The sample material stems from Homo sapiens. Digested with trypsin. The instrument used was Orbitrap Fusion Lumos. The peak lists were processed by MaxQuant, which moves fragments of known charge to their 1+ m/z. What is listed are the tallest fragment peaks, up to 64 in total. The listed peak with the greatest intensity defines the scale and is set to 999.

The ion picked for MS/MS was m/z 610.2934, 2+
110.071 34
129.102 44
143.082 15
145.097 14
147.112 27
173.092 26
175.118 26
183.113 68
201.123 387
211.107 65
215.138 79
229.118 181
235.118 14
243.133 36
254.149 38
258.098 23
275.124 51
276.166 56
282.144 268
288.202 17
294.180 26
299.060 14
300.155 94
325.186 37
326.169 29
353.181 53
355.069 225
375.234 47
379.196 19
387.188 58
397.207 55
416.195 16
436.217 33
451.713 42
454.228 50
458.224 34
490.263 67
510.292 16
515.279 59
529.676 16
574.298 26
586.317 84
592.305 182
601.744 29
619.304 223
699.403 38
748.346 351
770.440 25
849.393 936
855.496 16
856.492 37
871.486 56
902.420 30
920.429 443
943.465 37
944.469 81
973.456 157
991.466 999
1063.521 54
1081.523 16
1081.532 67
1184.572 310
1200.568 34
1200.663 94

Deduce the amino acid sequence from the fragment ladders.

Precursor m/z 610.2934, charge 2+, neutral mass 1218.572 Da.

The y-ion series, read from the C-terminus, with a start of 19.018 (water plus a proton):
y1 175.118: +156.100 = R
y2 276.166: +101.048 = T
y3 375.234: +99.068 = V
y4 490.263: +115.029 = D
y5 619.304: +129.041 = E
y6 748.346: +129.042 = E
y7 849.393: +101.047 = T
y8 920.429: +71.036 = A
y9 991.466: +71.037 = A
Beyond the last y ion, up to the whole peptide (MH+): 228.11 = possibly D + L/I, or E + V

b series, N-terminal residue first, counted from a proton (1.007):
b2 229.118: +228.111 = possibly D + L/I, or E + V, or M + P
b3 300.155: +71.037 = A

These steps get as far as [228.111 Da]AATEEDVTR, leaving the gaps open.

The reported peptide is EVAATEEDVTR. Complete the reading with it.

228.111: EV, 228.111 by calculation
Its calculated mass is 1218.573 Da, and the precursor gives 1218.572.

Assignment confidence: secure, 99%
Peak labels: AA internal = 143.082, AT-CO internal = 145.097, AT internal = 173.092, y1 = 175.118, a2 = 201.123, b2-H2O = 211.107, b2 = 229.118, y2 = 276.166, b3-H2O = 282.144, b3 = 300.155, b4-H2O = 353.181, y3 = 375.234, y7-H2O++ = 416.195, y8-H2O++ = 451.713, b5-H2O = 454.228, y4 = 490.263, y5 = 619.304, y6 = 748.346, y7 = 849.393, y8-H2O = 902.420, y8 = 920.429, y9-H2O = 973.456, y9 = 991.466